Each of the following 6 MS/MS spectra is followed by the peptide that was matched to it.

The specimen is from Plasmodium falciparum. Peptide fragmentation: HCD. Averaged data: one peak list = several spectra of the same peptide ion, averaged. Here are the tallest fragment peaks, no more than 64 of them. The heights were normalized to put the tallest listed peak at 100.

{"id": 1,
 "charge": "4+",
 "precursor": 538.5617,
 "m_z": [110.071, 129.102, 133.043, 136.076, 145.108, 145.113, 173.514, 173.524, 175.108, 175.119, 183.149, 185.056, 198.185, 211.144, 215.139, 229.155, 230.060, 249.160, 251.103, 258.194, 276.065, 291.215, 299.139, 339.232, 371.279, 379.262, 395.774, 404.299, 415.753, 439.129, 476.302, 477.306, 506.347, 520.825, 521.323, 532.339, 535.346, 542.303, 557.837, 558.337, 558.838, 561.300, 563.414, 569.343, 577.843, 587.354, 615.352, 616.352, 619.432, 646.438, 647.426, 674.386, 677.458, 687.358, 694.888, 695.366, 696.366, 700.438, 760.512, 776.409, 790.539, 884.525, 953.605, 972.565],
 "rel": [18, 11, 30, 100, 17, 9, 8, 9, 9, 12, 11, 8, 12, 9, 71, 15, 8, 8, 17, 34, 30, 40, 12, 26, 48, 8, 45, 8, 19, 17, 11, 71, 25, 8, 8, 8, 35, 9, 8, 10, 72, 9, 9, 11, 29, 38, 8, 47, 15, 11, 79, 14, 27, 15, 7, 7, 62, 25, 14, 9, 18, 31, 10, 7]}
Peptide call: [iTRAQ4plex]-LIYLLC[Carbamidomethyl]DYYINK[iTRAQ4plex]K[iTRAQ4plex]
How sure: 0.99
Cleavages seen: 11 of 12
Fragment matches:
- y1, 291.22
- y2, 563.41
- y3, 677.46
- y3++, 339.23
- y4, 790.54
- y4++, 395.77
- y5, 953.61
- y5++, 477.31
- y6++, 558.84
- y7++, 616.35
- y8++, 696.37
- b1, 258.19
- b2, 371.28
- b4, 647.43
- b5, 760.51
- y8-H2O++, 687.36
- a3, 506.35
- a4, 619.43
- int(C[Carbamidomethyl]D), 276.07
- int(C[Carbamidomethyl]DY), 439.13
- imm(C(cam)), 133.04
- imm(Y), 136.08
- intact tag, 145.11

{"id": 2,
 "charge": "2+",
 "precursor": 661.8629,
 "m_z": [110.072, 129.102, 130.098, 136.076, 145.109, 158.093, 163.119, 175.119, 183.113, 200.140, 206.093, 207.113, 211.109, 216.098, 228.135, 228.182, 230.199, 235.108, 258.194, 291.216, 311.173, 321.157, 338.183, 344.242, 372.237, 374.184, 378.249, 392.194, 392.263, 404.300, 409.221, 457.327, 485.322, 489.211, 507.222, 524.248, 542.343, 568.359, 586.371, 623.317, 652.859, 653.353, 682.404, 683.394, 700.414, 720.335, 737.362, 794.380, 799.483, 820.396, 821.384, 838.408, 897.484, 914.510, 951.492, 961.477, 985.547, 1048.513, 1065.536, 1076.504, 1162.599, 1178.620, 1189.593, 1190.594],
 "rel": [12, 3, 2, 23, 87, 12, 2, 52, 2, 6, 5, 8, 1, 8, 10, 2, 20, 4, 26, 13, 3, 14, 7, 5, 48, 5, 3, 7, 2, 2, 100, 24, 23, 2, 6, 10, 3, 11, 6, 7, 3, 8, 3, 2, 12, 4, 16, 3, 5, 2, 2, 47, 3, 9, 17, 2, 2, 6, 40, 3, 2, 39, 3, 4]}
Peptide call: [iTRAQ4plex]-LNITNVDAYR
How sure: 0.99
Cleavages seen: 9 of 9
Fragment matches:
- y1, 175.12
- y2, 338.18
- y3, 409.22
- y4, 524.25
- y5, 623.32
- y6, 737.36
- y7, 838.41
- y8, 951.49
- y9, 1065.54
- b1, 258.19
- b2, 372.24
- b3, 485.32
- b4, 586.37
- b5, 700.41
- b6, 799.48
- b7, 914.51
- b8, 985.55
- y1-NH3, 158.09
- y2-NH3, 321.16
- y3-NH3, 392.19
- y4-NH3, 507.22
- y6-NH3, 720.34
- y7-H2O, 820.40
- y7-NH3, 821.38
- y9-NH3, 1048.51
- b4-H2O, 568.36
- b5-H2O, 682.40
- b7-NH3, 897.48
- a1, 230.20
- a2, 344.24
- a3, 457.33
- parent-H2O++, 652.86
- parent-NH3++, 653.35
- int(NI-CO), 200.14
- int(AY-CO), 207.11
- int(TN), 216.10
- int(NI), 228.14
- int(AY), 235.11
- imm(Y), 136.08
- intact tag, 145.11

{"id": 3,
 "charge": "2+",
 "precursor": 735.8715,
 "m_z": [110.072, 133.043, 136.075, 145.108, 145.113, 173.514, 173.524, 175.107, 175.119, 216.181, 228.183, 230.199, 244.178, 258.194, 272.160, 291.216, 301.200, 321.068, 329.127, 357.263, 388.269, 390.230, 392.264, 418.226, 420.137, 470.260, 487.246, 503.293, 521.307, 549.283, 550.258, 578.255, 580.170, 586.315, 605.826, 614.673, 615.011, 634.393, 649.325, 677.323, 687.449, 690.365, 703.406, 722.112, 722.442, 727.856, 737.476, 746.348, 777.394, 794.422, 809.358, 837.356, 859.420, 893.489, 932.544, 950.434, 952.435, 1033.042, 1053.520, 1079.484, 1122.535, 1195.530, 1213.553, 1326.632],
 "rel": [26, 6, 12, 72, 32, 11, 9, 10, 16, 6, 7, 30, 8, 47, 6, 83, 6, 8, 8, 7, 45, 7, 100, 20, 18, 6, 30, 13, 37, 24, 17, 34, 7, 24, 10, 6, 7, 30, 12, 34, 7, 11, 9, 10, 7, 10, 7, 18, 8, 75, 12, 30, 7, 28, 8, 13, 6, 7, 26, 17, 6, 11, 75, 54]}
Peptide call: [iTRAQ4plex]-IC[Carbamidomethyl]C[Carbamidomethyl]VC[Carbamidomethyl]LETK[iTRAQ4plex]
How sure: 0.99
Cleavages seen: 8 of 8
Fragment matches:
- y1, 291.22
- y2, 392.26
- y3, 521.31
- y4, 634.39
- y5, 794.42
- y6, 893.49
- y7, 1053.52
- y8, 1213.55
- b1, 258.19
- b2, 418.23
- b3, 578.26
- b4, 677.32
- b5, 837.36
- b6, 950.43
- b7, 1079.48
- y3-H2O, 503.29
- y5-NH3, 777.39
- a1, 230.20
- a2, 390.23
- a3, 550.26
- a4, 649.33
- a5, 809.36
- int(C[Carbamidomethyl]C[Carbamidomethyl]), 321.07
- int(C[Carbamidomethyl]C[Carbamidomethyl]V), 420.14
- int(C[Carbamidomethyl]C[Carbamidomethyl]VC[Carbamidomethyl]), 580.17
- imm(C(cam)), 133.04
- intact tag, 145.11

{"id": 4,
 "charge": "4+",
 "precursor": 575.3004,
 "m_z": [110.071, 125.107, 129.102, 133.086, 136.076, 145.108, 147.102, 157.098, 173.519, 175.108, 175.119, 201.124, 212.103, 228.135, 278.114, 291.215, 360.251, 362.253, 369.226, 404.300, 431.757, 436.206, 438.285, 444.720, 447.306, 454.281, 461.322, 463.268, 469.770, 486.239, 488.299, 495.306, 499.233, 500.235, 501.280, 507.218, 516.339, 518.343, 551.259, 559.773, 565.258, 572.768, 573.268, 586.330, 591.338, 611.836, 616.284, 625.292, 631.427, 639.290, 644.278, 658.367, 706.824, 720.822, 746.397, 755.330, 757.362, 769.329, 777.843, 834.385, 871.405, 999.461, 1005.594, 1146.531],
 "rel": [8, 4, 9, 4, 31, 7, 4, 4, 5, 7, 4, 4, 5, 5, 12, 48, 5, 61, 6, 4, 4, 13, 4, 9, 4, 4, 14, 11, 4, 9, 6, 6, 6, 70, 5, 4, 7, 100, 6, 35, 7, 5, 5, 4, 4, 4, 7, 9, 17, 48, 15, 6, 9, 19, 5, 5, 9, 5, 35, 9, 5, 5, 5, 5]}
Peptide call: [iTRAQ4plex]-MC[Carbamidomethyl]AHINQFMYNLLGVAK[iTRAQ4plex]
How sure: 0.99
Cleavages seen: 14 of 16
Fragment matches:
- y1, 291.22
- y2, 362.25
- y3, 461.32
- y4, 518.34
- y5, 631.43
- b3, 507.22
- b4, 644.28
- b5, 757.36
- b6, 871.41
- b6++, 436.21
- b7, 999.46
- b7++, 500.24
- b8, 1146.53
- b9++, 639.29
- b10++, 720.82
- b11++, 777.84
- b12++, 834.39
- b8-NH3++, 565.26
- b11-NH3++, 769.33
- a4, 616.28
- int(GV-CO), 129.10
- int(GV), 157.10
- int(IN), 228.14
- int(YN), 278.11
- imm(H), 110.07
- imm(Y), 136.08
- intact tag, 145.11

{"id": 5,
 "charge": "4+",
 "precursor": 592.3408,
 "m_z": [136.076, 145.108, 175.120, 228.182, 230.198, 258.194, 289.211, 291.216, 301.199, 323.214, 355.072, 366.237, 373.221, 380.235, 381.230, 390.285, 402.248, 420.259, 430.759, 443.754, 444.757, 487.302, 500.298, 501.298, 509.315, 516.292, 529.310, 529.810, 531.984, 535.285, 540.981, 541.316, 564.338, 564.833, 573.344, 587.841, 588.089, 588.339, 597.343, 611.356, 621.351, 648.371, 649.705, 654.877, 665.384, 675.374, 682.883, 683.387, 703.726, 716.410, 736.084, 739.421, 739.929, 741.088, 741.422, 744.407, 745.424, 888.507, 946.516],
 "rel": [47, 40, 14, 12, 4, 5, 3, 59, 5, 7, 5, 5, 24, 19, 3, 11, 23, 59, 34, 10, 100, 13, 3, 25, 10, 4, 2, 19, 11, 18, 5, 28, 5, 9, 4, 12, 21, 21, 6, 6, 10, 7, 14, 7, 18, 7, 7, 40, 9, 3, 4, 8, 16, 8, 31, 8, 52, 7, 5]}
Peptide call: [iTRAQ4plex]-IDK[iTRAQ4plex]NEIGYQK[iTRAQ4plex]PLDEK[iTRAQ4plex]
How sure: 0.99
Cleavages seen: 14 of 14
Fragment matches:
- y1, 291.22
- y2, 420.26
- y3, 535.29
- y4, 648.37
- y5, 745.42
- y6++, 509.32
- y7++, 573.34
- y8++, 654.88
- y9++, 683.39
- y10++, 739.93
- y13+++, 665.38
- y14+++, 703.73
- b1, 258.19
- b2, 373.22
- b3++, 323.21
- b4++, 380.24
- b5, 888.51
- b5++, 444.76
- b6++, 501.30
- b7++, 529.81
- b9++, 675.37
- b10+++, 541.32
- b13+++, 649.71
- y2-H2O, 402.25
- y7-H2O++, 564.34
- y7-NH3++, 564.83
- a1, 230.20
- parent-H2O++++, 587.84
- parent-NH3++++, 588.09
- int(K[iTRAQ4plex]NE), 516.29
- int(GYQK[iTRAQ4plex]), 621.35
- imm(Y), 136.08
- intact tag, 145.11
- parent-NH3++++ isotope, 588.34

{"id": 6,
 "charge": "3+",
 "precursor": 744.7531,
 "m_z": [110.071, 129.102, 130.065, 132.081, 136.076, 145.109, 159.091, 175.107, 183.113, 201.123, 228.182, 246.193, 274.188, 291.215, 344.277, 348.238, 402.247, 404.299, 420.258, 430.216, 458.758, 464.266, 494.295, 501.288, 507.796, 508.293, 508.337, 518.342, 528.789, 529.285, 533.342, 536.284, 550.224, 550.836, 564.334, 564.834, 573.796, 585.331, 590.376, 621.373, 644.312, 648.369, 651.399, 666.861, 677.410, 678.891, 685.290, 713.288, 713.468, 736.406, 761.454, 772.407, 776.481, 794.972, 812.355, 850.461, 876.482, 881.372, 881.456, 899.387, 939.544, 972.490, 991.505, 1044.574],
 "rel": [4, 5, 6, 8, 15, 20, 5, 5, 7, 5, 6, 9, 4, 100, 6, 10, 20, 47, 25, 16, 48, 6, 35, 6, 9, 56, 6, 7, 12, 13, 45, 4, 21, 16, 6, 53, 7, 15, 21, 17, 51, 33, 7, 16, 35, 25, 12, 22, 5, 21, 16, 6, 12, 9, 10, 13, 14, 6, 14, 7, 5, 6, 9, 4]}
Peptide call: [iTRAQ4plex]-GNNVDK[iTRAQ4plex]VLLDDIDIEK[iTRAQ4plex]
How sure: 0.99
Cleavages seen: 13 of 15
Fragment matches:
- y1, 291.22
- y2, 420.26
- y3, 533.34
- y4, 648.37
- y5, 761.45
- y6, 876.48
- y7, 991.51
- y11++, 794.97
- b3, 430.22
- b4, 529.29
- b5, 644.31
- b6++, 458.76
- b7++, 508.29
- b8++, 564.83
- b9++, 621.37
- b10++, 678.89
- b11++, 736.41
- b13++, 850.46
- y1-NH3, 274.19
- y2-H2O, 402.25
- a4, 501.29
- intact tag, 145.11